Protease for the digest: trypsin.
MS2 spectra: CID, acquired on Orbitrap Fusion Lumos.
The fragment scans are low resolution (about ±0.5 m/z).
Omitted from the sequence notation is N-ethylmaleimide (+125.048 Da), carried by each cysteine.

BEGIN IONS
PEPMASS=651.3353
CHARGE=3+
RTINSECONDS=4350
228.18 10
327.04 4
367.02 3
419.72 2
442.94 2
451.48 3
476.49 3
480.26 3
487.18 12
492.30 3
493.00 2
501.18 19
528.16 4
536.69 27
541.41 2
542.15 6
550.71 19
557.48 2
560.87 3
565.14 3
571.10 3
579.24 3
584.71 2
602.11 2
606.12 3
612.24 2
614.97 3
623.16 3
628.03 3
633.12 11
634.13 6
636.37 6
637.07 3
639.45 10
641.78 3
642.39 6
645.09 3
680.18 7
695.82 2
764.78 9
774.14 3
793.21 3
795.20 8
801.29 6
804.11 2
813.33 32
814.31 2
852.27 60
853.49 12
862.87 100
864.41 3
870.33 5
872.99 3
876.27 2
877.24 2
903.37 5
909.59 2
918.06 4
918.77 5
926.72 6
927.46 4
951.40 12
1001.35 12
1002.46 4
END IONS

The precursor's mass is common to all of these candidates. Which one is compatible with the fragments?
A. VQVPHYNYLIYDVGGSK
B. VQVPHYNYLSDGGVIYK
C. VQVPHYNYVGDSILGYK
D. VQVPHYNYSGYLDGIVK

C fits best. Matched b and y ions stand at 16 for A, 17 for B, 24 for C and 17 for D.

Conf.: 99%
Fragment matches: 228.18 [b_2], 327.04 [b_3], 367.02 [y_3], 480.26 [y_4], 501.18 [b_8++], 536.69 [y_14-H2O+++], 550.71 [b_9++], 579.24 [b_10++], 764.78 [y_13++], 795.20 [y_7], 813.33 [y_14++], 852.27 [y_8], 862.87 [y_15++], 903.37 [b_16++], 951.40 [y_9], 1001.35 [b_8], 1002.46 [b_8 iso1]